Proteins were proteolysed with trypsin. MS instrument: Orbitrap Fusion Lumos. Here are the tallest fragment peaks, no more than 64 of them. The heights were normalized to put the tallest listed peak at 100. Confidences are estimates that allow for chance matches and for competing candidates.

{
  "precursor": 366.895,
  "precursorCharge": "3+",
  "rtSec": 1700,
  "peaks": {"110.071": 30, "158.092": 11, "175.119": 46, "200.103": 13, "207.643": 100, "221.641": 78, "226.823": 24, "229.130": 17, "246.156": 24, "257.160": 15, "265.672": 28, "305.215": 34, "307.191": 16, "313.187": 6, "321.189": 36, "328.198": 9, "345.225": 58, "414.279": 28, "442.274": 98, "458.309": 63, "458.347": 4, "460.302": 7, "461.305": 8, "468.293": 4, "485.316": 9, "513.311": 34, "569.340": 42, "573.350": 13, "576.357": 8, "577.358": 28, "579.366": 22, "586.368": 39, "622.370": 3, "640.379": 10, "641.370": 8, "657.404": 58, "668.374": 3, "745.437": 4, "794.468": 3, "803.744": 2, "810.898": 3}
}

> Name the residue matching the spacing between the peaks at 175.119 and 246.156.
The difference is 71.037, which corresponds to alanine (A), residue mass 71.037.

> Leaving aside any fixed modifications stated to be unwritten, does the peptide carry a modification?
Yes. Mods: a TMTpro tag on the N-terminus.

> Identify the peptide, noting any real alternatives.
[+304.2071]-HAQIVAR
Estimated confidence: firm, 99%

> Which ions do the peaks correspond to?
b1 (442.274), b1^2 (221.641), y4 (458.309), y3 (345.225), y6 (657.404), y1 (175.119), y5-17 (569.340), y5 (586.368), b3^2 (321.189), b2 (513.311), whole tag (305.215), imm(H) (110.071), a1 (414.279), y2 (246.156), y2-17 (229.130), b2^2 (257.160), int. AQ (200.103), y1-17 (158.092), y6-17 (640.379), a2 (485.316), y3-17 (328.198), b3 (641.370), int. AQI (313.187)

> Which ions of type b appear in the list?
b1, b2 and b3.

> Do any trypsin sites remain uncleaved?
No missed cleavages.

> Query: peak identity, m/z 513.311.
m/z 513.311 = b2; the first 2 residues (HA), charge 1+.

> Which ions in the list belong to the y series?
y1, y2, y3, y4, y5 and y6.